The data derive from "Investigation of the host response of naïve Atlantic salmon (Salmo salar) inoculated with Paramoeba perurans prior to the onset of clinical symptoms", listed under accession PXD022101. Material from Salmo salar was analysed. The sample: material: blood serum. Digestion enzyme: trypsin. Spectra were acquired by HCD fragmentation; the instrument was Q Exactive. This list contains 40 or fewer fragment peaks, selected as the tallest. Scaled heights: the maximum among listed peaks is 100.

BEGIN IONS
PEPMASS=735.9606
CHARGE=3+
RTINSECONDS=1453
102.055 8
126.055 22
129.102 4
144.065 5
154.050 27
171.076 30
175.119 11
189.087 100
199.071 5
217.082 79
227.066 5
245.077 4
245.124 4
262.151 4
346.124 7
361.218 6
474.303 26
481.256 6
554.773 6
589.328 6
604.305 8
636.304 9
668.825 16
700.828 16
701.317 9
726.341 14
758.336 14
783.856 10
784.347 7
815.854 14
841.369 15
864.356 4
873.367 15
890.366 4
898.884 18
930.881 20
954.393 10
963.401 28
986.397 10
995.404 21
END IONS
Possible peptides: {"SEEDDDDEYM(ox)RSEDIVSR": "near certain"}
Calculated mass: 2204.8652 Da | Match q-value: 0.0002 | Observed mass: 2204.860 Da
Ions assigned: 102.06 -> imm. E | 175.12 -> y_1 | 189.09 -> a_2 | 199.07 -> b_2-H2O | 217.08 -> b_2 | 227.07 -> internal-ED-H2O | 245.08 -> internal-ED | 245.12 -> y_2-NH3 | 262.15 -> y_2 | 346.12 -> b_3 | 361.22 -> y_3 | 474.30 -> y_4 | 481.26 -> y_8++ | 554.77 -> y_9++ | 589.33 -> y_5 | 604.31 -> y_10-CH4SO++ | 636.30 -> y_10++ | 668.83 -> y_11-CH4SO++ | 700.83 -> y_11++ | 726.34 -> y_12-CH4SO++ | 758.34 -> y_12++ | 783.86 -> y_13-CH4SO++ | 815.85 -> y_13++ | 841.37 -> y_14-CH4SO++ | 864.36 -> y_14-H2O++ | 873.37 -> y_14++ | 898.88 -> y_15-CH4SO++ | 930.88 -> y_15++ | 963.40 -> y_16-CH4SO++ | 986.40 -> y_16-H2O++ | 995.40 -> y_16++